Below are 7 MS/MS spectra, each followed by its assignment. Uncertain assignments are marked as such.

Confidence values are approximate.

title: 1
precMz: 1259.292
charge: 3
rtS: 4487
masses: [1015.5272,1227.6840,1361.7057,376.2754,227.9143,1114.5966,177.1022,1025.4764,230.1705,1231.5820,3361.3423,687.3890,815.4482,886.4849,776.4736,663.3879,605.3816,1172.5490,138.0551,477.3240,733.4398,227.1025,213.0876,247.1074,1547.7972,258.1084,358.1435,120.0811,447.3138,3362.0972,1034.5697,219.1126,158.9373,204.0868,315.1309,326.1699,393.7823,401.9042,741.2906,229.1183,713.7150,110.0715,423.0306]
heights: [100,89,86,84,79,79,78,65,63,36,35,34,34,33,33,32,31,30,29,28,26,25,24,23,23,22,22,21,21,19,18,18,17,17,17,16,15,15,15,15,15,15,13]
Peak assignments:
m/z 213.0876: internal PD
m/z 229.1183: internal EV
m/z 230.1705: cleaved tag
m/z 258.1084: internal EQ
m/z 315.1309: internal GEQ
m/z 326.1699: internal IPD
m/z 376.2754: y1
m/z 447.3138: y2
m/z 663.3879: y4
m/z 687.3890: b4
m/z 776.4736: y5
m/z 815.4482: b5
m/z 886.4849: b6
m/z 1015.5272: b7
m/z 1114.5966: b8
m/z 1227.6840: b9
m/z 1361.7057: y10
Likeliest peptide: [+229.1629]-QESLQAEVIPDPM[+15.9949]EGEQTWPTEEELSEAK[+229.1629] at M+1 (medium, 80%); [+229.1629]-QESLQAEVIPDPMEGEQTW[+15.9949]PTEEELSEAK[+229.1629] at M+1 (very low, 5%)

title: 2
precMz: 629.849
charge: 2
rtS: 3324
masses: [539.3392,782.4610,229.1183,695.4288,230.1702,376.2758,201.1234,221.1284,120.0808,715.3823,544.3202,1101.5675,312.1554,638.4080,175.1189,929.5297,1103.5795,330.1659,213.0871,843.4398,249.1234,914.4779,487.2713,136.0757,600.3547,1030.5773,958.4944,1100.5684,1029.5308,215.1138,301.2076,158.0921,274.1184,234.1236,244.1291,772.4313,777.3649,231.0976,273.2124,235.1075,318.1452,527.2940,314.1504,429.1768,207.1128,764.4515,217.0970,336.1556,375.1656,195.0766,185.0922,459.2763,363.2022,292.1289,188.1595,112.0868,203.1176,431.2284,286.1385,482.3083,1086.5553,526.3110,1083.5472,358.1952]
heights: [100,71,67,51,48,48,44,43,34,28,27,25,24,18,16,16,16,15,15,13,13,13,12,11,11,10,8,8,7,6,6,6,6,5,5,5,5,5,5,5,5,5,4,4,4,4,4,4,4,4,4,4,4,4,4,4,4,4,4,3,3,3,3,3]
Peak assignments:
m/z 112.0868: immonium R-NH3
m/z 158.0921: y1-NH3
m/z 175.1189: y1
m/z 215.1138: y2-NH3
m/z 230.1702: cleaved tag
m/z 273.2124: a1
m/z 301.2076: b1
m/z 459.2763: a3
m/z 487.2713: b3
m/z 527.2940: y5-NH3
m/z 544.3202: y5
m/z 600.3547: b4
m/z 715.3823: b5
m/z 772.4313: y7
m/z 843.4398: b6
m/z 914.4779: b7
m/z 958.4944: y9
Likeliest peptide: [+229.1629]-AGELDQALGR (high, 99%)
Molecular formula: C50[13C]4H92N15[15N]O18

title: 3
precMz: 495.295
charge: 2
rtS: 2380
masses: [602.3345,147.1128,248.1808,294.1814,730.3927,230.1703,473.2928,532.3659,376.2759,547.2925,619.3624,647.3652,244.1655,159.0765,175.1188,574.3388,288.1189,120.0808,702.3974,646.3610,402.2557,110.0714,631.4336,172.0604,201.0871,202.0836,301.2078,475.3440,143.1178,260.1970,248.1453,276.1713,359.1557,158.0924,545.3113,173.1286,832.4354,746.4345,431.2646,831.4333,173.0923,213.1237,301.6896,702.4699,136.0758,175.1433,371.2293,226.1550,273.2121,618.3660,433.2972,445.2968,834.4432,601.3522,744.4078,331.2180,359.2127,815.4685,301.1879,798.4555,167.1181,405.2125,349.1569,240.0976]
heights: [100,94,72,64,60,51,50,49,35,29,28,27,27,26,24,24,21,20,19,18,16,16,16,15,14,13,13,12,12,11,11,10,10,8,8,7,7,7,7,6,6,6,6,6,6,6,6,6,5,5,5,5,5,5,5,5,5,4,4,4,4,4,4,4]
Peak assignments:
m/z 159.0765: b2
m/z 230.1703: cleaved tag
m/z 288.1189: b3
m/z 359.1557: b4
m/z 376.2759: y1
m/z 475.3440: y2
m/z 532.3659: y3
m/z 631.4336: y4
m/z 702.4699: y5
Likeliest peptide: SAEAVGVK[+229.1629] (fairly high, 85%)
Molecular formula: C40[13C]4H77N10[15N]O14

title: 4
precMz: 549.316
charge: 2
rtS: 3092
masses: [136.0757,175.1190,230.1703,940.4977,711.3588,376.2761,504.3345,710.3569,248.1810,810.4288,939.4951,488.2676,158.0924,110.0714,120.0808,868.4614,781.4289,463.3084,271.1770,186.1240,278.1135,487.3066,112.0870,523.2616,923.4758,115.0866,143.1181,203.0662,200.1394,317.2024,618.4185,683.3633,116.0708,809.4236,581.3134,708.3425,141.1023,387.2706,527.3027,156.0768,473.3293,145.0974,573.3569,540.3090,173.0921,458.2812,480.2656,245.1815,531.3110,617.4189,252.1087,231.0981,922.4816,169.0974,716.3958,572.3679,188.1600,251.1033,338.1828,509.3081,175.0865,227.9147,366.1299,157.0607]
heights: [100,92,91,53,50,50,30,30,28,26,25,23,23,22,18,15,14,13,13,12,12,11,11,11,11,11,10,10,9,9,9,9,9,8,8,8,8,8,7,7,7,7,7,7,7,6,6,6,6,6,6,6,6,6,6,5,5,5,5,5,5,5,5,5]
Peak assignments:
m/z 112.0870: immonium R-NH3
m/z 136.0757: immonium Y
m/z 158.0924: y1-NH3
m/z 175.1190: y1
m/z 230.1703: cleaved tag
m/z 271.1770: y2-NH3
m/z 317.2024: b1
m/z 387.2706: y3
m/z 480.2656: b2
m/z 581.3134: b3
m/z 710.3569: b4
m/z 711.3588: b4 M+1
m/z 781.4289: a5
m/z 809.4236: b5
m/z 810.4288: b5 M+1
Likeliest peptide: [+229.1629]-SYTEVIR at M+1 (high, 98%)
Molecular formula: C46[13C]4H82N11[15N]O15

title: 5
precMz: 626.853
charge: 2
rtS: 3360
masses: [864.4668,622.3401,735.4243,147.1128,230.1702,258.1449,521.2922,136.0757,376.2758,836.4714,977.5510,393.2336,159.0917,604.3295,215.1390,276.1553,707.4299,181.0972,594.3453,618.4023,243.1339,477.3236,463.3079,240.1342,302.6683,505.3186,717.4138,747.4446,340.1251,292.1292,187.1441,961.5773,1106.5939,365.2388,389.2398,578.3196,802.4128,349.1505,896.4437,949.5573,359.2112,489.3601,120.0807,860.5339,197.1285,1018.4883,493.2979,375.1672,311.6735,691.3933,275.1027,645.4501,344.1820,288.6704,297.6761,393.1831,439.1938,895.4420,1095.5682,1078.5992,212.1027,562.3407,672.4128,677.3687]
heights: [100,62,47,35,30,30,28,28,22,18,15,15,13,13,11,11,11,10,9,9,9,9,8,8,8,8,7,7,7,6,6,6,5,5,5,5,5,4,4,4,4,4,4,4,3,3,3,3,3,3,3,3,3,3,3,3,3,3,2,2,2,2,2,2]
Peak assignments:
m/z 136.0757: immonium Y
m/z 230.1702: cleaved tag
m/z 275.1027: b2-NH3
m/z 292.1292: b2
m/z 375.1672: b3-H2O
m/z 376.2758: y1
m/z 505.3186: y2
m/z 618.4023: y3
m/z 747.4446: y4
m/z 860.5339: y5
m/z 961.5773: y6
Likeliest peptide: YQTLELEK[+229.1629] (fairly high, 90%)
Molecular formula: C54[13C]4H94N11[15N]O18

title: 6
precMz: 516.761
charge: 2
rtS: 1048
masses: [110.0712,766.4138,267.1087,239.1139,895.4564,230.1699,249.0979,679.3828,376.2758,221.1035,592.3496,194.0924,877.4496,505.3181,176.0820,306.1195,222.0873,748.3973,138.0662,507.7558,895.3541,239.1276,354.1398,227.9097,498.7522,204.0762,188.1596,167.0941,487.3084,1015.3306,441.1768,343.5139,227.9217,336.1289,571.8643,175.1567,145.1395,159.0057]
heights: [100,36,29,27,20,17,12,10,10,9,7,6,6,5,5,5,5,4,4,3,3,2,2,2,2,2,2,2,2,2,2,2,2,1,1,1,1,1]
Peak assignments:
m/z 110.0712: immonium H
m/z 230.1699: cleaved tag
m/z 239.1139: a2
m/z 249.0979: b2-H2O
m/z 267.1087: b2
m/z 336.1289: b3-H2O
m/z 354.1398: b3
m/z 376.2758: y1
m/z 441.1768: b4
m/z 487.3084: y2-H2O
m/z 505.3181: y2
m/z 507.7558: parent-H2O^2
m/z 592.3496: y3
m/z 679.3828: y4
m/z 748.3973: y5-H2O
m/z 766.4138: y5
m/z 877.4496: y6-H2O
m/z 895.4564: y6
Likeliest peptide: HESSSEK[+229.1629] (high, 99%)
Molecular formula: C39[13C]4H70N11[15N]O17

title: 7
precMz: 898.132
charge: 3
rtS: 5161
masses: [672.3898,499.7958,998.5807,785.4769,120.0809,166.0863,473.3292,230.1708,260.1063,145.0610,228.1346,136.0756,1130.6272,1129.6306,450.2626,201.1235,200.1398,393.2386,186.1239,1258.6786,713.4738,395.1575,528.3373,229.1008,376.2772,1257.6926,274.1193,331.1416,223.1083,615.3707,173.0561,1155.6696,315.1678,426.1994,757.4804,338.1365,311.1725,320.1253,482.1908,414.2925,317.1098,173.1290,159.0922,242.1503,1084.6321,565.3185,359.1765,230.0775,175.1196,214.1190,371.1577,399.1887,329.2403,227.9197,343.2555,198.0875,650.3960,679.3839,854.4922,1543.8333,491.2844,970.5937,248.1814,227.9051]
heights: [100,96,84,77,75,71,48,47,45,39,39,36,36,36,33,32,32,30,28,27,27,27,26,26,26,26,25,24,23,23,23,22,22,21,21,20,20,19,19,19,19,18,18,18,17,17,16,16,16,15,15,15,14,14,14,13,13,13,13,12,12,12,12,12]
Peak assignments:
m/z 120.0809: immonium F
m/z 166.0863: y1
m/z 223.1083: y2
m/z 230.0775: internal GN[+0.9840]G
m/z 230.1708: cleaved tag
m/z 315.1678: internal SIN
m/z 317.1098: internal SGN[+0.9840]G
m/z 320.1253: y3-H2O
m/z 338.1365: y3
m/z 343.2555: b1
m/z 359.1765: internal VMQ
m/z 395.1575: y4
m/z 414.2925: b2
m/z 482.1908: y5
m/z 528.3373: b3
m/z 615.3707: b4
m/z 672.3898: b5
m/z 757.4804: a6
m/z 785.4769: b6
m/z 970.5937: a8
m/z 998.5807: b8
m/z 1129.6306: b9
m/z 1130.6272: b9 M+1
m/z 1257.6926: b10
Likeliest peptide: [+229.1629]-LANSGINVMQVADLQSINISGN[+0.9840]GF (high, 98%)
Molecular formula: C113[13C]4H191N30[15N]O39S

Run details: Species of origin: Homo sapiens. The study asks how N-glycosylation and ER quality control factors limit plasma membrane trafficking of PMP22 and its Charcot-Marie-Tooth disease variants. Myc-tagged wild type, glycosylation-deficient N41Q and unstable L16P PMP22 were expressed in HEK293 cells and co-immunoprecipitated with anti-myc beads; interacting proteins were quantified by TMT 6-plex against mock (untagged) controls. Sample details: strain: HEK293; material: cell lysate; treatment: anti-myc co-immunoprecipitation (PMP22 bait); extract: anti-myc immunoprecipitate; method: TMT 6-plex, MudPIT LC-MS/MS. Enzymatic digestion was performed using trypsin. MS/MS fragmentation: HCD.